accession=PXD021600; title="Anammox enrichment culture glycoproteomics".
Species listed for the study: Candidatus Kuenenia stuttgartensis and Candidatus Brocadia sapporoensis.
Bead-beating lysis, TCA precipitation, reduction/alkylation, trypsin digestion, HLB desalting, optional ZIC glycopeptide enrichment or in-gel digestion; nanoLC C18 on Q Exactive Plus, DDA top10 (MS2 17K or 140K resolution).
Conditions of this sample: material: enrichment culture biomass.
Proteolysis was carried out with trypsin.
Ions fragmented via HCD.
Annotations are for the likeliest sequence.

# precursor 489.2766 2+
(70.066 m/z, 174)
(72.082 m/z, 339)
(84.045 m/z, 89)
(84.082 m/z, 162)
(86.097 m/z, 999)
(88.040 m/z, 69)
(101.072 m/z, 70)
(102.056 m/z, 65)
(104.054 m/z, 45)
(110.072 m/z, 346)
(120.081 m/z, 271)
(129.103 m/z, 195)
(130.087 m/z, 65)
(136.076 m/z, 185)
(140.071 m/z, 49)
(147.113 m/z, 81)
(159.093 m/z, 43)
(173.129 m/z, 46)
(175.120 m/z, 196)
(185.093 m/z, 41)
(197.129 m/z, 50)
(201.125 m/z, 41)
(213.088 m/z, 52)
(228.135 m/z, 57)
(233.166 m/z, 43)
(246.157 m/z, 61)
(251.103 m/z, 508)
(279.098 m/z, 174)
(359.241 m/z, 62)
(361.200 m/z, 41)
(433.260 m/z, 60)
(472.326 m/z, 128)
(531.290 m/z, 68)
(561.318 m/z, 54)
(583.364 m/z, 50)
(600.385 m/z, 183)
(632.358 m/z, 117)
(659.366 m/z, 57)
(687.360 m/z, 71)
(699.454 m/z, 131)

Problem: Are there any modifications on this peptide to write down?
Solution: No modification to report.

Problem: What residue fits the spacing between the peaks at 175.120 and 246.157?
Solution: With a residue mass of 71.037, alanine (A) matches the gap of 71.037.

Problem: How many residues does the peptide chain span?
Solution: Peptide length = 8 residues.

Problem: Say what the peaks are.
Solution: 86.097 -> imm. L/I; 251.103 -> a2; 72.082 -> imm. V; 175.120 -> y1; 136.076 -> imm. Y; 600.385 -> y5; 279.098 -> b2; 699.454 -> y6; 472.326 -> y4; 84.045 -> imm. Q-NH3; 101.072 -> imm. Q; 88.040 -> a1; 359.241 -> y3; 246.157 -> y2; 228.135 -> int VQ; 583.364 -> y5-NH3

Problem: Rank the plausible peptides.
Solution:
1) DYVQLIAR 99%

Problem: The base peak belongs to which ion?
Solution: m/z 86.097, ion imm. L/I, the immonium ion of leucine or isoleucine.

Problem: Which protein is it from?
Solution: Similar to NAD(P) oxidoreductase, FAD-containing subunit (KSMBR1_2054, Q1PV42, Kuenenia stuttgartiensis), residues 35 to 42 (other genes whose proteins hold it: 2).

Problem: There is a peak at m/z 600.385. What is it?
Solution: At m/z 600.385: y5, corresponding to the last 5 residues (QLIAR), charge 1+.